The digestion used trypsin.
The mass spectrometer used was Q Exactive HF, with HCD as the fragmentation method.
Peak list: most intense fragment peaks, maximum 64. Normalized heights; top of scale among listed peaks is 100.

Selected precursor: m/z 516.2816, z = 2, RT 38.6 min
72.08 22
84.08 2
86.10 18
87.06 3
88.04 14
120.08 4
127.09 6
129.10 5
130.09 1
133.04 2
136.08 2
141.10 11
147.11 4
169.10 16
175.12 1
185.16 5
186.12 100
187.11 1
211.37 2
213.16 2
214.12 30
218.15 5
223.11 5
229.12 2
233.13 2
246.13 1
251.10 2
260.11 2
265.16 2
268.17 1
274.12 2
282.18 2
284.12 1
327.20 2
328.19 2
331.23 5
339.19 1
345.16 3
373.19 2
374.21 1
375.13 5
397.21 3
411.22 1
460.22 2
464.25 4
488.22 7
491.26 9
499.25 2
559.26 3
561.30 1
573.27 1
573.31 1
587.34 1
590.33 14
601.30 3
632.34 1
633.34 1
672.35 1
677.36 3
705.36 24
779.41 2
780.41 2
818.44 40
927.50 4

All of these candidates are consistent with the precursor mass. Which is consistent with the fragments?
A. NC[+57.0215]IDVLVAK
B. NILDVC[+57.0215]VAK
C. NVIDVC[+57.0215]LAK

Result: C, NVIDVC[+57.0215]LAK. The number of matched b and y ions is 2 for A, 2 for B and 9 for C.

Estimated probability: 99%
Fragment ions:
147.11,y1
218.15,y2
331.23,y3
491.26,y4
590.33,y5
705.36,y6
818.44,y7
214.12,b2
327.20,b3
129.10,y1-H2O
130.09,y1-NH3
573.31,y5-NH3
87.06,a1
186.12,a2
185.16,int(VI-CO)
213.16,int(VI)
229.12,int(ID)
246.13,int(C[+57.0215]L-CO)
260.11,int(VC[+57.0215])
274.12,int(C[+57.0215]L)
328.19,int(VID)
345.16,int(C[+57.0215]LA)
373.19,int(VC[+57.0215]L)
375.13,int(DVC[+57.0215])
488.22,int(IDVC[+57.0215])
72.08,imm. V
84.08,imm. K-NH3
86.10,imm. L/I
88.04,imm. D
133.04,imm. C(cam)